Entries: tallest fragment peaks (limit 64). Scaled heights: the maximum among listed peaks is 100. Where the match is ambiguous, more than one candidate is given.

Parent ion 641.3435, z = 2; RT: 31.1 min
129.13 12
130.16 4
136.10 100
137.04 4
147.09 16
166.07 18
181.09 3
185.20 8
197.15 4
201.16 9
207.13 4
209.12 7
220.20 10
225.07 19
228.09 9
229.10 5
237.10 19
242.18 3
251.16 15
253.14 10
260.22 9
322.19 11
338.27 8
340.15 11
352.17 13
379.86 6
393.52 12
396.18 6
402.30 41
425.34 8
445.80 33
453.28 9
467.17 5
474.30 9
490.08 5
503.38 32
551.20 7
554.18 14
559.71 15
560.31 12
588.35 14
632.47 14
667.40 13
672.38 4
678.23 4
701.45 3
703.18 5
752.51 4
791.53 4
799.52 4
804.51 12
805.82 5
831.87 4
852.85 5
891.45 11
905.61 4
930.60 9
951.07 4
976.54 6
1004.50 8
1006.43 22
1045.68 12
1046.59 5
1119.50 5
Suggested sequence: VHDVQASVDALK
Certainty: 99%
Lower-ranked matches: none close
Molecular formula: C55H92N16O19
Theoretical neutral mass: 1280.6725 Da
Precursor mass error: -0.0 ppm
Matched intensity: 17%
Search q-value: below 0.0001
Matched peaks: {"129.13": "y1-H2O", "147.09": "y1", "209.12": "a2", "237.10": "b2", "242.18": "y2-H2O", "260.22": "y2", "352.17": "b3", "551.20": "a5", "930.60": "y9", "1004.50": "b10-H2O", "1045.68": "y10", "1046.59": "y10+i"}

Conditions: Sample organism: Mycolicibacterium smegmatis. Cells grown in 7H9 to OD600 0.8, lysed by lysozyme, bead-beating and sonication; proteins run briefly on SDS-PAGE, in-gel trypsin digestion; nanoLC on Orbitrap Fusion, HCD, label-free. Sample conditions: material: whole cells; medium: Middlebrook 7H9; time: mid-exponential phase (OD600 0.8); genotype: wild type. Proteolysis was carried out with trypsin. The instrument was Orbitrap Fusion. The fragment scans are low resolution (about ±0.5 m/z).